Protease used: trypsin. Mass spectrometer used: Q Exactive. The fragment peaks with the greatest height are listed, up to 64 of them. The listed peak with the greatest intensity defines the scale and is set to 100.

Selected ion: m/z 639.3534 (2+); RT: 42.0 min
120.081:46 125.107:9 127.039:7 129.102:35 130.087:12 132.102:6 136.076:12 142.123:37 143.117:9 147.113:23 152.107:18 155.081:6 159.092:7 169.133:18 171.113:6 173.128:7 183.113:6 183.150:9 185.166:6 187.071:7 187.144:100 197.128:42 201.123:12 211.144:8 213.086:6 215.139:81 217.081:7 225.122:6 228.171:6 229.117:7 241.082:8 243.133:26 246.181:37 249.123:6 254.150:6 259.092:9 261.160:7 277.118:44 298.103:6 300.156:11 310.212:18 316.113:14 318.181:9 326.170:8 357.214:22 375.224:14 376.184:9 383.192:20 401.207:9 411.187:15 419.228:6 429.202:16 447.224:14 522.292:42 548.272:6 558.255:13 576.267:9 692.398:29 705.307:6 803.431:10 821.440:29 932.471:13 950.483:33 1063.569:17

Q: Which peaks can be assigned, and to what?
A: [(187.14, "a2"), (215.14, "b2"), (120.08, "Imm-F"), (277.12, "internal-FE"), (522.29, "y4"), (197.13, "b2-H2O"), (246.18, "y2"), (129.10, "y1-H2O"), (950.48, "y8"), (821.44, "y7"), (692.40, "y6"), (243.13, "internal-IE"), (147.11, "y1"), (357.21, "y3-H2O"), (310.21, "b3-H2O"), (1063.57, "y9"), (429.20, "internal-IEEG"), (375.22, "y3"), (316.11, "internal-EEG"), (447.22, "internal-EGIF"), (932.47, "y8-H2O"), (130.09, "y1-NH3"), (201.12, "internal-EV-CO"), (300.16, "internal-EGI"), (803.43, "y7-H2O"), (143.12, "internal-GI-CO"), (259.09, "internal-EE"), (376.18, "internal-FEV"), (318.18, "internal-GIF"), (241.08, "internal-EE-H2O"), (187.07, "internal-EG"), (229.12, "internal-EV"), (261.16, "internal-IF"), (249.12, "internal-FE-CO"), (225.12, "internal-IE-H2O"), (228.17, "y2-H2O"), (298.10, "internal-EEG-H2O"), (171.11, "internal-GI")]

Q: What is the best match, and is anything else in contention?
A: {"LTIEEGIFEVK": "99%"}

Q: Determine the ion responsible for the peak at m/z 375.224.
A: m/z 375.224 is due to y3, that is, the last 3 residues (EVK), charge 1+.

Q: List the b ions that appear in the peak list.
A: b2.

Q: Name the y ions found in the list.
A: y1, y2, y3, y4, y6, y7, y8 and y9.